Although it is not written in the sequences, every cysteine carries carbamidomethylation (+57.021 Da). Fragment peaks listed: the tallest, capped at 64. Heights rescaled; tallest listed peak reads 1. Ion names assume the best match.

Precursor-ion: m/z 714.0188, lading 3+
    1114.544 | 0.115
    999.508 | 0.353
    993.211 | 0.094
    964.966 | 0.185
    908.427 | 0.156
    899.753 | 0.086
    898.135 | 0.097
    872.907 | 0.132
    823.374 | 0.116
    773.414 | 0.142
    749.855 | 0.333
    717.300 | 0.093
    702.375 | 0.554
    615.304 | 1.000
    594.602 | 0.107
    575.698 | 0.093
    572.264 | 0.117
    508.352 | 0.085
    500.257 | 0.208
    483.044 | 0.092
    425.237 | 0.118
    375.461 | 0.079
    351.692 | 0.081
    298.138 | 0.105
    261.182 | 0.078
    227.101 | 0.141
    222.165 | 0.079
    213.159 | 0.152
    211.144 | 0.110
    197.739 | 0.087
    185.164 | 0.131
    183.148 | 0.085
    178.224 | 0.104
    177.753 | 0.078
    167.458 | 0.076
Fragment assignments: 298.138 is internal-PEA, 351.692 is y6²⁺, 425.237 is internal-PIVD, 500.257 is y9²⁺, 702.375 is y6, 717.300 is b8, 773.414 is y7, 999.508 is y9, 1114.544 is y10
Best hit: ASSPASSEPIVDPEAPITSER
Assignment confidence: 90%
PTMs: none; Elemental formula: C90H146N24O36; Monoisotopic mass: 2139.0332 Da; Intensity explained: 31%; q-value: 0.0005; Residues the ladder does not order: A1-E8, P9-V11, P13-E14, P16-R21

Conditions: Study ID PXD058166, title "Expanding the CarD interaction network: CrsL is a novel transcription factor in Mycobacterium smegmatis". Derived from Mycolicibacterium smegmatis. Sample conditions: material: cells; genotype: CarD-FLAG; treatment: anhydrotetracycline induction; dose: 1 ng/mL anhydrotetracycline; time: stationary phase (24 h); medium: Middlebrook 7H9 with 0.2% glycerol and 0.05% Tween 80; extract: anti-FLAG immunoprecipitation eluate. The digestion used trypsin. Data were collected with HCD fragmentation on Orbitrap Fusion Lumos.